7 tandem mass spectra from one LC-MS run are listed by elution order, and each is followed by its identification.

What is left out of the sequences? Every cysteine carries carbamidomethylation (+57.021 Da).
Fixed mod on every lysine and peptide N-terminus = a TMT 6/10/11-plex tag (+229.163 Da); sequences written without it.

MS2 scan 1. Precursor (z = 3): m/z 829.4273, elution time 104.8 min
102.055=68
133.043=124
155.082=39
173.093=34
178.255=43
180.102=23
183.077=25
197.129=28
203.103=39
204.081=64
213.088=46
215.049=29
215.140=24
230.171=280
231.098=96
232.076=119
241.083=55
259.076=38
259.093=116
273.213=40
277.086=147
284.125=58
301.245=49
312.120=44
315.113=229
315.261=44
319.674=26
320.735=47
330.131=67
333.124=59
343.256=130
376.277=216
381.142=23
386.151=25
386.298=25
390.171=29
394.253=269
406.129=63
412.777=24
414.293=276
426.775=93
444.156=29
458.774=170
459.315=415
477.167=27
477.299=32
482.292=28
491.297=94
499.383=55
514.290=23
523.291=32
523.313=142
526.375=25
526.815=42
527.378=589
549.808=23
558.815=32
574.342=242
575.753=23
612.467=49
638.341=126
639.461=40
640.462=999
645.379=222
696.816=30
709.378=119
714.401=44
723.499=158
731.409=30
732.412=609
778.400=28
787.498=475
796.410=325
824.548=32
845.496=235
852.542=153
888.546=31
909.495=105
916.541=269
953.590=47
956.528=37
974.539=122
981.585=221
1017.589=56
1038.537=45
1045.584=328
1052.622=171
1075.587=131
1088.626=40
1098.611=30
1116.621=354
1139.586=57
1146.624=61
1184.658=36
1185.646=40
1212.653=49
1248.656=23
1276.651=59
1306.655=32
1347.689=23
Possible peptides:
* LALLM[Oxidation]EEACATEISADM[Oxidation]K - 99%
Peak annotations:
ion	m/z
immonium E	102.06
immonium C(cam)	133.04
int AT-H2O	155.08
int AT	173.09
int TE-CO	203.10
int AC-CO	204.08
int TE-H2O	213.09
whole tag	230.17
int TE	231.10
int AC	232.08
int EE-H2O	241.08
int M[Oxidation]E-H2O	259.08
int EE	259.09
int M[Oxidation]E	277.09
int EEA-H2O	312.12
int CAT-H2O	315.11
a1	315.26
y3^2	319.67
int EEA	330.13
int CAT	333.12
b1	343.26
y1	376.28
a2	386.30
int LM[Oxidation]E	390.17
int M[Oxidation]EE	406.13
b2	414.29
y2-CH4SO	459.32
int M[Oxidation]EEA	477.17
a3	499.38
y2	523.31
b3	527.38
y3-CH4SO	574.34
a4	612.47
y3	638.34
b4	640.46
y4-CH4SO	645.38
y4	709.38
b5-CH4SO	723.50
y5-CH4SO	732.41
y5-H2O	778.40
b5	787.50
y5	796.41
y6-CH4SO	845.50
b6-CH4SO	852.54
a6	888.55
y6	909.50
b6	916.54
y7-CH4SO	974.54
b7-CH4SO	981.59
a7	1017.59
y7	1038.54
b7	1045.58
b8-CH4SO	1052.62
y8-CH4SO	1075.59
a8	1088.63
b8-H2O	1098.61
b8	1116.62
y8	1139.59
y9-CH4SO	1146.62
b9-CH4SO	1212.65
a9	1248.66
b9	1276.65
y10-CH4SO	1306.66
b10	1347.69

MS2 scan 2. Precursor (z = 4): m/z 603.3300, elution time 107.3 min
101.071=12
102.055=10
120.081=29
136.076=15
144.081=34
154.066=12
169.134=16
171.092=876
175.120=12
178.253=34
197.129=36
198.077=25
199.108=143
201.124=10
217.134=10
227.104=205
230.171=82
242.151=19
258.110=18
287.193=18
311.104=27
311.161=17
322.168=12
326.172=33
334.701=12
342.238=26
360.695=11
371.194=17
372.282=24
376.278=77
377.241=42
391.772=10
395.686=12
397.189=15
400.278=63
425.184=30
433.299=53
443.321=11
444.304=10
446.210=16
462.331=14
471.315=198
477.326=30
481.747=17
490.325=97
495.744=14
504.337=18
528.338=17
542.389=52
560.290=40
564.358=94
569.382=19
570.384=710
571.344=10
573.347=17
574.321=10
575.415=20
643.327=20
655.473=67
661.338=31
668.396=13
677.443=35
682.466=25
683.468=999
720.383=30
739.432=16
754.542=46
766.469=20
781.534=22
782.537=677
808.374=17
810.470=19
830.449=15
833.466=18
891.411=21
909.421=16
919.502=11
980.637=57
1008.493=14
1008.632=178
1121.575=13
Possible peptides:
* SQDTM[Oxidation]TVLQELNQLSTK - 90%
Peak annotations:
ion	m/z
immonium Q	101.07
immonium E	102.06
whole tag	230.17
y1	376.28
y2	477.33
b3	560.29
y3	564.36
b4-H2O	643.33
b4	661.34
y4	677.44
b5	808.37
b6-H2O	891.41
b6	909.42
b7	1008.49
b8	1121.58

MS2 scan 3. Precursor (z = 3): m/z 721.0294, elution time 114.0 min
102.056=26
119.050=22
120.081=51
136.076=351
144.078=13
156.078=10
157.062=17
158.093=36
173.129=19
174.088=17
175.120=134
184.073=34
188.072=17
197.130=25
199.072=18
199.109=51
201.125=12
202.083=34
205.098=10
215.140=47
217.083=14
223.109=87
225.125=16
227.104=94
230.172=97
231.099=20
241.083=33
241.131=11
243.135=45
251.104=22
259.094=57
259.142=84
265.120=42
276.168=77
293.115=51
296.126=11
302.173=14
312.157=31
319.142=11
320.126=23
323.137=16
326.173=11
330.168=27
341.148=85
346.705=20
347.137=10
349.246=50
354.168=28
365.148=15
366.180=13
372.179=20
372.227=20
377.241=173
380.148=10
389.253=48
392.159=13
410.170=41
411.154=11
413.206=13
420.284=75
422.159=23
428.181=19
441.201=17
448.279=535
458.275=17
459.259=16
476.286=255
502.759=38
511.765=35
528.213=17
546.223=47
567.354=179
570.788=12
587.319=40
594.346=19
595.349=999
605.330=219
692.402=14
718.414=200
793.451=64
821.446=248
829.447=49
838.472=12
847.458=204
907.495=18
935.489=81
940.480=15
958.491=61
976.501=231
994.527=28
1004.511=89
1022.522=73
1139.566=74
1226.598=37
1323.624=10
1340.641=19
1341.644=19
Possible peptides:
* FAFPENSYEELESLTR - 99%
Peak annotations:
ion	m/z
immonium E	102.06
immonium F	120.08
immonium Y	136.08
y1-NH3	158.09
int SL-CO	173.13
int NS-CO	174.09
y1	175.12
int NS-H2O	184.07
int LT-H2O	197.13
int ES-H2O	199.07
int PE-CO	199.11
int SL	201.13
int NS	202.08
int LT	215.14
int ES	217.08
int SY-CO	223.11
int EL-H2O	225.13
int PE	227.10
whole tag	230.17
int EE-CO	231.10
int EE-H2O	241.08
int EL	243.14
int SY	251.10
int EE	259.09
y2-NH3	259.14
int YE-CO	265.12
y2	276.17
int YE	293.12
int SLT	302.17
int LES-H2O	312.16
int PEN-H2O	323.14
int LES	330.17
int PEN	341.15
int NSY-H2O	347.14
a1	349.25
int EEL-H2O	354.17
int NSY	365.15
int EEL	372.18
y3-NH3	372.23
b1	377.24
int SYE	380.15
y3	389.25
a2	420.28
int YEE	422.16
int PENS	428.18
b2	448.28
y4-H2O	458.28
y4-NH3	459.26
y4	476.29
a3	567.35
y5-H2O	587.32
b3	595.35
y5	605.33
b4	692.40
y6	718.41
a5	793.45
b5	821.45
y7-H2O	829.45
y7	847.46
a6	907.50
b6	935.49
y8-H2O	958.49
y8	976.50
a7	994.53
b7-H2O	1004.51
b7	1022.52
y9	1139.57
y10	1226.60
y11-NH3	1323.62
y11	1340.64
y11 M+1	1341.64

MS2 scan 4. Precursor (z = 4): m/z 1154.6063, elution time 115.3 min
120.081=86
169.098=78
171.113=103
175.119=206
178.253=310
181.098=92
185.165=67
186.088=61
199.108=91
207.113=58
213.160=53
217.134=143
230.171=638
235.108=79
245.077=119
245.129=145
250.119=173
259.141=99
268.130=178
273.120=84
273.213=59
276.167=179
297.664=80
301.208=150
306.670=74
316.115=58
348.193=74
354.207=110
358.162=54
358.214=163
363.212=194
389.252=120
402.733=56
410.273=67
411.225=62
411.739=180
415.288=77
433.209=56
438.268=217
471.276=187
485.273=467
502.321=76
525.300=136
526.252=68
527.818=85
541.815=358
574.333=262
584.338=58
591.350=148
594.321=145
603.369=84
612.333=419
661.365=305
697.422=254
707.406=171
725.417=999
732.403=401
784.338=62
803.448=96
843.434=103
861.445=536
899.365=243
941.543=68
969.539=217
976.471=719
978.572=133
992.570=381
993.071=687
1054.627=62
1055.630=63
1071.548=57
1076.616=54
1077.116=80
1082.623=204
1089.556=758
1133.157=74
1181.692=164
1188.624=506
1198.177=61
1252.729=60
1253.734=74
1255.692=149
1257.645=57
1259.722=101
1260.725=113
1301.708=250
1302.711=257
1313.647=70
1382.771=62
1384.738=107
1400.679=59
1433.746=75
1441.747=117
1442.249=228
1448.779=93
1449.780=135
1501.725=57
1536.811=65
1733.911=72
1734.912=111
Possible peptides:
* AHSSLPFLVAETSGKPALEDEEDPTSFLVLDEASGQITR - 99%
Peak annotations:
ion	m/z
immonium F	120.08
int PA	169.10
int VA	171.11
y1	175.12
int PT-H2O	181.10
int LV-CO	185.17
int GQ	186.09
int PT	199.11
int SF-CO	207.11
int LV	213.16
int PF-CO	217.13
whole tag	230.17
int SF	235.11
int ED	245.08
int PF	245.13
y2-NH3	259.14
int SGQ	273.12
a1	273.21
y2	276.17
b4-H2O^2	297.66
b1	301.21
b4^2	306.67
int DEA	316.12
int SFL	348.19
b5-H2O^2	354.21
int LED	358.16
int LPF	358.21
b5^2	363.21
y3	389.25
b6-H2O^2	402.73
a2	410.27
int PALE	411.23
b6^2	411.74
int GK	415.29
int PTSF	433.21
b2	438.27
b7^2	485.27
int SGK	502.32
b3	525.30
int PALED	526.25
b8^2	541.82
y5	574.33
a4	584.34
b9^2	591.35
b4-H2O	594.32
int TSGK	603.37
b4	612.33
y6	661.37
a5	697.42
b5-H2O	707.41
b5	725.42
y7	732.40
y8-H2O	843.43
y8	861.45
a7	941.54
b7	969.54
y9	976.47
b15^2	992.57
b15^2 M+1	993.07
a8	1054.63
a8 M+1	1055.63
y10-H2O	1071.55
b17^2	1076.62
b17^2 M+1	1077.12
b8	1082.62
y10	1089.56
b18^2	1133.16
b9	1181.69
y11	1188.62
b10	1252.73
b10 M+1	1253.73
y12	1301.71
y12 M+1	1302.71
b23^2	1441.75
b23^2 M+1	1442.25
y13	1448.78
y13 M+1	1449.78
y16	1733.91
y16 M+1	1734.91

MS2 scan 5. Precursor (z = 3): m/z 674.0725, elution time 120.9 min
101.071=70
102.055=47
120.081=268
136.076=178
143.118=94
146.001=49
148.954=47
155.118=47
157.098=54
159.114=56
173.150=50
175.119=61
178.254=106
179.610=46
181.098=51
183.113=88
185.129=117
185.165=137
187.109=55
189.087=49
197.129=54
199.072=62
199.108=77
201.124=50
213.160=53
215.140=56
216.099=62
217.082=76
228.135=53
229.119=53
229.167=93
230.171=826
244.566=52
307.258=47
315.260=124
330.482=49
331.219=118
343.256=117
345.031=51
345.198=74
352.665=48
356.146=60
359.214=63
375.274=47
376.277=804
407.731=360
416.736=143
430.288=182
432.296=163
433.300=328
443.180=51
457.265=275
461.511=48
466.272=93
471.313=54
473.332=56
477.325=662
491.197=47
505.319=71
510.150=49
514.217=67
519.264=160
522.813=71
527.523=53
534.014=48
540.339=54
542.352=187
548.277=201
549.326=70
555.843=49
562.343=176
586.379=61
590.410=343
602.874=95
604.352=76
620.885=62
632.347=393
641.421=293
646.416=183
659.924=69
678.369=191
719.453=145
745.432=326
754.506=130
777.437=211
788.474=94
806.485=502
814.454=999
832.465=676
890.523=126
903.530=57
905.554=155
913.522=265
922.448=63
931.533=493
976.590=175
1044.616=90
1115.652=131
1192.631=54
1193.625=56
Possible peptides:
* DSSLLSVIAVSELTK - 99%
Peak annotations:
ion	m/z
immonium E	102.06
int SV-CO	159.11
int SL-H2O	183.11
int IA	185.13
int VI-CO	185.17
int SV	187.11
int SE-CO	189.09
int LT-H2O	197.13
int SE-H2O	199.07
int SL	201.12
int VI	213.16
int LT	215.14
int SE	217.08
whole tag	230.17
b1	345.20
y1	376.28
y2	477.33
b3	519.26
y3	590.41
a4	604.35
b4	632.35
y4	719.45
b5	745.43
y5-H2O	788.47
y5	806.49
b6-H2O	814.45
b6	832.47
y6	905.55
b7-H2O	913.52
b7	931.53
y7	976.59
b8	1044.62
b9	1115.65

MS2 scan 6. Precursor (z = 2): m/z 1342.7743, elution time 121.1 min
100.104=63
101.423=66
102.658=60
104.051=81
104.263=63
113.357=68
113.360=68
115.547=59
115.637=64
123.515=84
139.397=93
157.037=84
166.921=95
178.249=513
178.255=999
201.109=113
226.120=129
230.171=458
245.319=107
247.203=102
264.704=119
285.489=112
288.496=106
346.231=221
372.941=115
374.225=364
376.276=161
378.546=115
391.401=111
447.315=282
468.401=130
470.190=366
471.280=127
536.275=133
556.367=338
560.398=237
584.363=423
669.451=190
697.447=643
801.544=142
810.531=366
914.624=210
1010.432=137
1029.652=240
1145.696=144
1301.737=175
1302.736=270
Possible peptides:
* GSPLLITGGFEPQEDIIQLAK - 99%
Peak annotations:
ion	m/z
whole tag	230.17
a2	346.23
b2	374.23
y1	376.28
y2	447.32
int PQED	470.19
b3	471.28
a4	556.37
y3	560.40
b4	584.36
a5	669.45
b5	697.45
y5	801.54
b6	810.53
y6	914.62
y7	1029.65
b11	1301.74
b11 M+1	1302.74

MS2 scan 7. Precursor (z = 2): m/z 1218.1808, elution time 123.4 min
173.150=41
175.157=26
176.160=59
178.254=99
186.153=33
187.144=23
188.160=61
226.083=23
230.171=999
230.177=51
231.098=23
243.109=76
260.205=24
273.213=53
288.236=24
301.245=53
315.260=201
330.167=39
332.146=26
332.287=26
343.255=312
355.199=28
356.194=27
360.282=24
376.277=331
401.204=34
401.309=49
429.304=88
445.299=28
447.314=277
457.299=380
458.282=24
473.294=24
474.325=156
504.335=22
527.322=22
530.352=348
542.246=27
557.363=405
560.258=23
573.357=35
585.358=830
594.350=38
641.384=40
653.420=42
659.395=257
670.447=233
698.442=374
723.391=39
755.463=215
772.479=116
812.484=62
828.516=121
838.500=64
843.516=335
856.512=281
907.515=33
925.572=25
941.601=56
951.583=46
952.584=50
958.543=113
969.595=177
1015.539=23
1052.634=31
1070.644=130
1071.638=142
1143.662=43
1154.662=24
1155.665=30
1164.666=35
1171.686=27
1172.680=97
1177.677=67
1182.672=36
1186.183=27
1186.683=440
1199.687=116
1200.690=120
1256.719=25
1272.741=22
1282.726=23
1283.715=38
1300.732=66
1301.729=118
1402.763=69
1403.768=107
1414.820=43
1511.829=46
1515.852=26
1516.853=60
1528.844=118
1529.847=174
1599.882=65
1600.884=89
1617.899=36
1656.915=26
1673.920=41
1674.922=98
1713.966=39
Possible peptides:
* LNQIGTLTETLDAIEM[Oxidation]AK - 99%
Peak annotations:
ion	m/z
whole tag	230.17
int TE	231.10
int NQ	243.11
a1	315.26
int TLD	330.17
int TET	332.15
b1	343.26
int NQI	356.19
y1	376.28
int TLDA	401.20
a2	429.30
y2	447.31
b2	457.30
y3-CH4SO	530.35
a3	557.36
b3	585.36
y3	594.35
y4-CH4SO	659.40
a4	670.45
b4	698.44
y4	723.39
b5	755.46
y5-CH4SO	772.48
a6	828.52
b6-H2O	838.50
y6-CH4SO	843.52
b6	856.51
y6	907.52
a7	941.60
b7-H2O	951.58
b7-H2O M+1	952.58
y7-CH4SO	958.54
b7	969.60
b8-H2O	1052.63
b8	1070.64
b8 M+1	1071.64
a9	1171.69
y9-CH4SO	1172.68
precursor-CH4SO^2	1186.18
b9	1199.69
b9 M+1	1200.69
a10	1272.74
b10-H2O	1282.73
b10-NH3	1283.72
b10	1300.73
y11-CH4SO	1402.76
y11-CH4SO M+1	1403.77
b12-NH3	1511.83
y12-CH4SO	1515.85
b12	1528.84
b12 M+1	1529.85
b13	1599.88
b13 M+1	1600.88
y14-CH4SO	1673.92

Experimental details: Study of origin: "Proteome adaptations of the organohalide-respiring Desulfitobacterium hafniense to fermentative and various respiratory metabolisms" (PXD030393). Material from Desulfitobacterium hafniense DCB-2 was analysed. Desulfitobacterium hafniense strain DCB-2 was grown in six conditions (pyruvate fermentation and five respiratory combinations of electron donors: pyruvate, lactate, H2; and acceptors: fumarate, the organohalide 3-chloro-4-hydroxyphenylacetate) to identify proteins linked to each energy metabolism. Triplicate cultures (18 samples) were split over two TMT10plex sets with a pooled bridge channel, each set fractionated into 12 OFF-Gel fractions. Sample details: strain: DCB-2; material: cells; extract: OFF-Gel peptide fraction; fraction: 01. The peptides result from digestion with trypsin. Tandem mass spectra were obtained on Orbitrap Fusion Lumos by means of HCD fragmentation.